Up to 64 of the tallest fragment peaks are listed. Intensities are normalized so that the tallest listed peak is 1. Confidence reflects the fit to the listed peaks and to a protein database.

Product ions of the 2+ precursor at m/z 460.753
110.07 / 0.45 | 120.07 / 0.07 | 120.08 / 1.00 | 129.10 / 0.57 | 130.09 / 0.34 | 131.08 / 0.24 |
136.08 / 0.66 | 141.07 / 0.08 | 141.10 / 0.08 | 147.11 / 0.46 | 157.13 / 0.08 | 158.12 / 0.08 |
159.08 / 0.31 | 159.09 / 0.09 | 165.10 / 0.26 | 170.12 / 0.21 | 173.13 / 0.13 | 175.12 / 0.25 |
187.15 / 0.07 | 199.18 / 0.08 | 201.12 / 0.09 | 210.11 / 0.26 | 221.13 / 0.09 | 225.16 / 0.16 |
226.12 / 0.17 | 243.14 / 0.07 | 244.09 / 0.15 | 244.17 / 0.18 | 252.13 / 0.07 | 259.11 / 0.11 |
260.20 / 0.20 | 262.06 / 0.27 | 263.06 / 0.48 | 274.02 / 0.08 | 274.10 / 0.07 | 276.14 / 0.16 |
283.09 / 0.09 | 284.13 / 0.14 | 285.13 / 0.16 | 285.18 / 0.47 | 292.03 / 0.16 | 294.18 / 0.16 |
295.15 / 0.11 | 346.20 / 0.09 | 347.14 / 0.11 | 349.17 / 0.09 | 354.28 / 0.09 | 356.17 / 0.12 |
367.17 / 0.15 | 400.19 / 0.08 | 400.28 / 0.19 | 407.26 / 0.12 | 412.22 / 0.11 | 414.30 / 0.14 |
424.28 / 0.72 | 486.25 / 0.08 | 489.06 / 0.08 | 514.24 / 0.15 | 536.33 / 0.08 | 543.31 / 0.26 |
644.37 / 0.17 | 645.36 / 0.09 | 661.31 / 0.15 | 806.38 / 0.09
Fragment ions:
ion	m/z
y1 +K	147.11
y2 +I	260.20
y3 +F	407.26
y5++ +HF	346.20
b2 +SA	159.08
b4 +AH	367.17
b5 +F	514.24
b6 +F	661.31
y1-H2O	129.10
y1-NH3	130.09
b2-H2O	141.07
a2	131.08
a5	486.25
internal AHF	356.17
imm. H	110.07
imm. F	120.08
Suggested sequence: SAAHFFIK, probability 99%
Molecular formula: C45H65N11O10
Explained intensity: 36%
Backbone bonds with an ion: 6 of 7
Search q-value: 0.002
Species: Drosophila melanogaster
Stretches of unproven order: S1-A2

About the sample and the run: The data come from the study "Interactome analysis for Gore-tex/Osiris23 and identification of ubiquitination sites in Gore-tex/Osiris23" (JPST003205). The sample analysed here came from Drosophila melanogaster. The study asks how the ER protein Gore-tex/Osiris23 (Gox) drives nanopore formation in Drosophila olfactory hair cuticle through ER-phagy and endocytosis. Affinity purification mass spectrometry of tagged Gox expressed in S2 cells was used to find interacting proteins, and a PTM analysis mapped Gox ubiquitination sites. Peptides were generated by digestion with trypsin.